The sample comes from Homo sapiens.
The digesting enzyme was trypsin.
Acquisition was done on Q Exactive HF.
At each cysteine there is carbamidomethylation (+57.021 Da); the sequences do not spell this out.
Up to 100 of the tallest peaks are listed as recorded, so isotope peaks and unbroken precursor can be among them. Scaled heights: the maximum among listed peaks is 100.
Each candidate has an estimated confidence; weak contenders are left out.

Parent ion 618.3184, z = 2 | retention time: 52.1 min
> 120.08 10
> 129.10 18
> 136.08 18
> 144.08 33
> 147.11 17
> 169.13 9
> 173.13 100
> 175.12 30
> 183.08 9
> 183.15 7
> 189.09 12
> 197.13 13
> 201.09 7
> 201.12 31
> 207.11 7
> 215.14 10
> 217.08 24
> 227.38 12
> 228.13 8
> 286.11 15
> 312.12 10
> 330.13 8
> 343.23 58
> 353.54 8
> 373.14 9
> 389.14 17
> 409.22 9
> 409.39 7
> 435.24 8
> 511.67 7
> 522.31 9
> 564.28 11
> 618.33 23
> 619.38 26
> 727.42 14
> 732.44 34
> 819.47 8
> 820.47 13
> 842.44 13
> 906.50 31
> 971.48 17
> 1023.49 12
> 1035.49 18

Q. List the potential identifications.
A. (+42.01)-ASESSPLLAYR
Confidence in the match: 0.99

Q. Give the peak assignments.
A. 175.12 [y_1+ +R] | 409.22 [y_3+ +AY] | 522.31 [y_4+ +L] | 732.44 [y_6+ +PL] | 819.47 [y_7+ +S] | 906.50 [y_8+ +S] | 201.09 [b_2+ +(+42.01)-AS] | 330.13 [b_3+ +E] | 183.08 [b_2-H2O+] | 312.12 [b_3-H2O+] | 136.08 [imm(Y)]

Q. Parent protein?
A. Solute carrier family 12 member 9 (SLC12A9, Q9BXP2), residues 2 to 12.